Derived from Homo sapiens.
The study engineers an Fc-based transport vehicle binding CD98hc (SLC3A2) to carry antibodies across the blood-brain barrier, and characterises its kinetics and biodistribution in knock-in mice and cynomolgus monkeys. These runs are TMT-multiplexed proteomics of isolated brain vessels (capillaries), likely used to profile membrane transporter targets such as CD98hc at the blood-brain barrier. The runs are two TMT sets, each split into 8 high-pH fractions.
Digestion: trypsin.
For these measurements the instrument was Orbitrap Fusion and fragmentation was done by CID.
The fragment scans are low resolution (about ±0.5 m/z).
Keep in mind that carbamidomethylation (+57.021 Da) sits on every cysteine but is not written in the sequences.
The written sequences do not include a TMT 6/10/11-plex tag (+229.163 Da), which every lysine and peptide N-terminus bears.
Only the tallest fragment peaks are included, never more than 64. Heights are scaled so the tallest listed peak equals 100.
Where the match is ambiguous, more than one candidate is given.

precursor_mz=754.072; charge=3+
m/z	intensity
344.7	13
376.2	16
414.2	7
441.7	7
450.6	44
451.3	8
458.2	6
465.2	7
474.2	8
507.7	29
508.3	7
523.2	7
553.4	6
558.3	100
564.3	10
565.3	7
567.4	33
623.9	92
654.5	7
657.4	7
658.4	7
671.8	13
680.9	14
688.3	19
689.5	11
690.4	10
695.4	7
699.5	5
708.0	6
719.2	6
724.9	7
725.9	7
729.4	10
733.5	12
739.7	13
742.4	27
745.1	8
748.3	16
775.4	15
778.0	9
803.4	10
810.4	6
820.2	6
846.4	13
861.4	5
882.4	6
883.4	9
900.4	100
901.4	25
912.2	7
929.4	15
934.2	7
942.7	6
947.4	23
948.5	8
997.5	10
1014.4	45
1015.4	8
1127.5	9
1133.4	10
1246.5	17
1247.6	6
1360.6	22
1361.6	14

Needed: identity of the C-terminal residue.
K, lysine.

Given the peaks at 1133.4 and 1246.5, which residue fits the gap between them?
The separation is 113.1, consistent with leucine or isoleucine (L/I) at residue mass 113.1.

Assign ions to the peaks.
y1 +K: 376.2
y4 +PSQ: 688.3
y4²⁺: 344.7
y5 +D: 803.4
y6 +P: 900.4
y6²⁺: 450.6
y7 +N: 1014.4
y7²⁺: 507.7
y8 +L: 1127.5
y8²⁺: 564.3
y9²⁺ +W: 657.4
y10²⁺ +T: 708.0
b5: 775.4
b6 +A: 846.4
b7 +T: 947.4
b7²⁺: 474.2
b8 +W: 1133.4
b8²⁺: 567.4
b9 +L: 1246.5
b9²⁺: 623.9
b10 +N: 1360.6
b10²⁺: 680.9
b11²⁺ +P: 729.4
y6-H2O: 882.4
y6-NH3: 883.4
y7-NH3: 997.5
b7-H2O: 929.4
b8-H2O²⁺: 558.3
b10-H2O²⁺: 671.8
b12-H2O²⁺: 778.0
precursor-H2O³⁺: 748.3
y4 iso1: 689.5
y6 iso1: 901.4
b7 iso1: 948.5
y7 iso1: 1015.4
b9 iso1: 1247.6
b10 iso1: 1361.6

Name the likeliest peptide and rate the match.
YPDAVATWLNPDPSQK (near certain, 99%)

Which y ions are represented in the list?
y1, y4, y5, y6, y7, y8, y9 and y10.

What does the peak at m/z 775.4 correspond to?
Ion b5 is the peak at m/z 775.4: the first 5 residues (YPDAV), charge 1+.

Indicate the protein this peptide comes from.
Osteopontin (SPP1, P10451), residues 36 to 51.

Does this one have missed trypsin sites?
No missed cleavages.